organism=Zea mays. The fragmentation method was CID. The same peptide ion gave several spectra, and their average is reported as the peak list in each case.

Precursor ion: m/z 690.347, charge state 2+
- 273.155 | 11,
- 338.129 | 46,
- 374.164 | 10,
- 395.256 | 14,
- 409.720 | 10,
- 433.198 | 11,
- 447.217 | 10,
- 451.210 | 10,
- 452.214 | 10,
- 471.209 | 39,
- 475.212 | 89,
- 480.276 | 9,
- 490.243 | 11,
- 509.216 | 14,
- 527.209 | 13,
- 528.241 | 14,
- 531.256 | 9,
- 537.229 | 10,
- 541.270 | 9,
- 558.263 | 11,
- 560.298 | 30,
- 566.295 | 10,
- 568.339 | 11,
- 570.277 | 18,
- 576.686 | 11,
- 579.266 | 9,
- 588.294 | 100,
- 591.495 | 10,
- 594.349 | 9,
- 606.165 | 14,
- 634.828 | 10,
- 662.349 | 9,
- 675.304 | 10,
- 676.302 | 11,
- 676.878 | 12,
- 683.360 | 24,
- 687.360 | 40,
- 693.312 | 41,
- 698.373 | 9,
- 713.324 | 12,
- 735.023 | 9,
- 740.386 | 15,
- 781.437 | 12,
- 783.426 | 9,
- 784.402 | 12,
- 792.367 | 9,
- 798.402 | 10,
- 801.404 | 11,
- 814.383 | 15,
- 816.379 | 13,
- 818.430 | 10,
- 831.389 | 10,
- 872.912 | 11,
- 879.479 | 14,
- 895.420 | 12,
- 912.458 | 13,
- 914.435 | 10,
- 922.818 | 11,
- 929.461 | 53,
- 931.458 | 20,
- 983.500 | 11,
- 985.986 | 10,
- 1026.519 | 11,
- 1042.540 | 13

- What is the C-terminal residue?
  Phenylalanine (F)

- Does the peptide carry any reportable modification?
  No modifications to list.

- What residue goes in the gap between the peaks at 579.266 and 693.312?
  Gap of 114.046 observed, consistent with residue mass 114.043 for asparagine (N).

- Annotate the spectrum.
  - y3, 338.13
- y4, 451.21
- y5, 579.27
- y6, 693.31
- y7, 792.37
- b4, 475.21
- b5, 588.29
- b6, 687.36
- b7, 801.40
- b8, 929.46
- b9, 1042.54
- y4-H2O, 433.20
- a4, 447.22
- a5, 560.30
- internal MLE, 374.16
- internal NQLD, 471.21

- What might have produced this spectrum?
  TMLEIVNQLDGF
Confidence: 0.99

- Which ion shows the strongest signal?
  m/z 588.294 is due to b5, that is, the first 5 residues (TMLEI), charge 1+.

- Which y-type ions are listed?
  y3, y4, y5, y6 and y7.

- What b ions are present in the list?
  b4, b5, b6, b7, b8 and b9.